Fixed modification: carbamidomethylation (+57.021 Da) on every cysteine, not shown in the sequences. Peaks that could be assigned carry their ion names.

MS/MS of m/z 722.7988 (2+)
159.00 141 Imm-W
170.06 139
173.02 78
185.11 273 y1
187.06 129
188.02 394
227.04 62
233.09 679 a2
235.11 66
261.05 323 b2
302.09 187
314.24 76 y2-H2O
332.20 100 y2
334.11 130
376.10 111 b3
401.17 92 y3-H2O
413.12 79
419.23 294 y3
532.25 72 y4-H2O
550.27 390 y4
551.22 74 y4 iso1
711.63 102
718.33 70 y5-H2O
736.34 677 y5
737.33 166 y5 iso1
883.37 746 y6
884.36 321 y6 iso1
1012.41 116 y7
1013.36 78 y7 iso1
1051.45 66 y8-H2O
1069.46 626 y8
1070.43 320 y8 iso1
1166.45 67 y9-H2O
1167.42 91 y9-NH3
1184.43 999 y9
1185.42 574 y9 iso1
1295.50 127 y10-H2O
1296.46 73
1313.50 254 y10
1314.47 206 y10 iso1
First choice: MEDGEFWMSFR[+10.0083]
ID confidence: 0.99
Calculated mass: 1443.5827 Da
Matched intensity: 85%
Bonds covered: 10 of 10
Taxon: Homo sapiens
Observed mass: 1443.583 Da

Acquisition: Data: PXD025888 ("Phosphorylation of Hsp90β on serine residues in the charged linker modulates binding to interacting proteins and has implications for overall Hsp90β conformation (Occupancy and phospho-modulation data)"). The sample was prepared from Homo sapiens. For these measurements the instrument was Orbitrap Fusion. Expect fragment mass errors of up to 0.5 m/z.